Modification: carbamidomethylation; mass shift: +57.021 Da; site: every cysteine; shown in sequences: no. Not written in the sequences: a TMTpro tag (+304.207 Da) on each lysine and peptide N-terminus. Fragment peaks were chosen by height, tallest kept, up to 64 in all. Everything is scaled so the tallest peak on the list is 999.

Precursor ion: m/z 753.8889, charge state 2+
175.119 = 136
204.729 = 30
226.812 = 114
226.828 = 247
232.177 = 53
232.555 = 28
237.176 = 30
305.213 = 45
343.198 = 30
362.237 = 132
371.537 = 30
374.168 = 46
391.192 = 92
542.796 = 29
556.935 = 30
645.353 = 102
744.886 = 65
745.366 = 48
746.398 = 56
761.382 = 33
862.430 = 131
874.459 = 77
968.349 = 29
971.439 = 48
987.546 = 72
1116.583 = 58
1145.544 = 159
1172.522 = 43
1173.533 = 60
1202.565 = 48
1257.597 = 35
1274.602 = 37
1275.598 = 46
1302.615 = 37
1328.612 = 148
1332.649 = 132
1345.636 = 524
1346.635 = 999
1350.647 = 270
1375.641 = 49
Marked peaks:
* 175.119 = y1+ +R
* 391.192 = y3+ +TD
* 761.382 = y6+ +QLE
* 862.430 = y7+ +T
* 1145.544 = y10+ +PGE
* 362.237 = b1+ +G
* 645.353 = b4+ +PGE
* 746.398 = b5+ +T
* 874.459 = b6+ +Q
* 987.546 = b7+ +L
* 1116.583 = b8+ +E
* 1332.649 = b10+ +TD
* 374.168 = y3-NH3+
* 744.886 = precursor-H2O++
* 745.366 = precursor-NH3++
* 343.198 = int(TQL)
* 305.213 = whole tag
Possible identities: {"GPGETQLETDR": "99%"}
Modifications: only the fixed ones
Molecular formula: C56[13C]7H104N16[15N]2O24
Monoisotopic mass: 1505.7646 Da
Backbone bonds with an ion: 7 of 10
Order taken from the database: P2-E4, T9-D10

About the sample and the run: Proteolytic enzyme: trypsin. MS instrument: Orbitrap Fusion Lumos.